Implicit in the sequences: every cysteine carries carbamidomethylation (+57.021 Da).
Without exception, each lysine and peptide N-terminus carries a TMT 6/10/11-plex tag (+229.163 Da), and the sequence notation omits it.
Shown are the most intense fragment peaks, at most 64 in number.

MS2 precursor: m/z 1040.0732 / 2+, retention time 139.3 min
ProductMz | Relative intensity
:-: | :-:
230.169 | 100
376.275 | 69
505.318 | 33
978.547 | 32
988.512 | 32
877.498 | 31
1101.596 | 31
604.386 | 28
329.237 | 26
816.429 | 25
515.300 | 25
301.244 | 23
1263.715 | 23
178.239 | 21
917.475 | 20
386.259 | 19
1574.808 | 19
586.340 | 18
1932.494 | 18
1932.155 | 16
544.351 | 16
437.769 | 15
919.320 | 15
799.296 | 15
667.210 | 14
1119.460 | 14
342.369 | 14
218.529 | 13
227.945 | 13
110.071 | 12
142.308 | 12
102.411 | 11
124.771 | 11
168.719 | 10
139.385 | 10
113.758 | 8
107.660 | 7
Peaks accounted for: y1 +K 376.28, y2 +E 505.32, y3 +V 604.39, y5 +CL 877.50, y6 +T 978.55, y9 +TAL 1263.72, b1 +V 329.24, b2 +G 386.26, b3 +E 515.30, b4 +A 586.34, b6 +TE 816.43, b7 +T 917.48, b8 +A 988.51, b9 +L 1101.60, a1 301.24, whole tag 230.17
Top hit: VGEATETALTCLVEK
Reliability: 0.99
Lower-ranked matches: none close
PTMs: only the fixed ones | Error: -0.8 ppm | Cleavages seen: 12 of 14 | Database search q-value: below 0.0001 | Measured neutral mass: 2078.132 Da | Stretches of unproven order: T5-E6, C11-L12

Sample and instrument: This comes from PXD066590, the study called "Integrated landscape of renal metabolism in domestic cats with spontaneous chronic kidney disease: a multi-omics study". Origin (species): Felis catus. Recorded for this sample: material: kidney cortex. Proteins were cut into peptides with trypsin. These spectra were measured on Orbitrap Fusion Lumos.